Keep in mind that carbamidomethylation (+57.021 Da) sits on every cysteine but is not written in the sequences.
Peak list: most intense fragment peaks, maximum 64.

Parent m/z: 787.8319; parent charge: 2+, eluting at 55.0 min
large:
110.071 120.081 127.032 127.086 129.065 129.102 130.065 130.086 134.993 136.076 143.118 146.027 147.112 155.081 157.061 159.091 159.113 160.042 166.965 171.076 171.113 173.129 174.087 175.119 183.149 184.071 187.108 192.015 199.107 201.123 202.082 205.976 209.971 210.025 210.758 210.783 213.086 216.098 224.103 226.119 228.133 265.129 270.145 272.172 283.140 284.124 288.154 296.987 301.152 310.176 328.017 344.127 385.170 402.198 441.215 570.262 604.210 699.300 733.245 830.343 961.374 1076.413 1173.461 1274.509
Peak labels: 147.11 (y1 +K), 310.18 (y2 +Y), 441.22 (y3 +M), 570.26 (y4 +E), 699.30 (y5 +E), 830.34 (y6 +M), 961.37 (y7 +M), 1076.41 (y8 +D), 1173.46 (y9 +P), 1274.51 (y10 +T), 202.08 (b2 +NS), 301.15 (b3 +V), 402.20 (b4 +T), 129.10 (y1-H2O), 130.09 (y1-NH3), 184.07 (b2-H2O), 283.14 (b3-H2O), 284.12 (b3-NH3), 385.17 (b4-NH3), 174.09 (a2), 159.11 (internal-SV-CO), 171.11 (internal-TP-CO), 173.13 (internal-VT-CO), 187.11 (internal-SV), 199.11 (internal-TP), 201.12 (internal-VT), 213.09 (internal-PD), 270.15 (internal-SVT-H2O), 288.15 (internal-SVT), 344.13 (internal-PDM), 604.21 (internal-PDMME), 136.08 (imm(Y))
Rank 1: NSVTPDMMEEMYK - confident, 99%
PTMs: none
Molecular formula: C65H103N15O24S3
Calculated mass: 1573.6463 Da
Bonds covered: 11 of 12
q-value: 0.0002
Protein's organism: Homo sapiens
Residues whose order the peaks leave open: N1-S2

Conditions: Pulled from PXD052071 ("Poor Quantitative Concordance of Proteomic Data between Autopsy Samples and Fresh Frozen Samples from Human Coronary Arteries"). The sample was taken from Homo sapiens. Recorded for this sample: material: left anterior descending coronary artery, distal segment. The digest was prepared with trypsin. Instrument used: Q Exactive HF. Fragmentation used: HCD.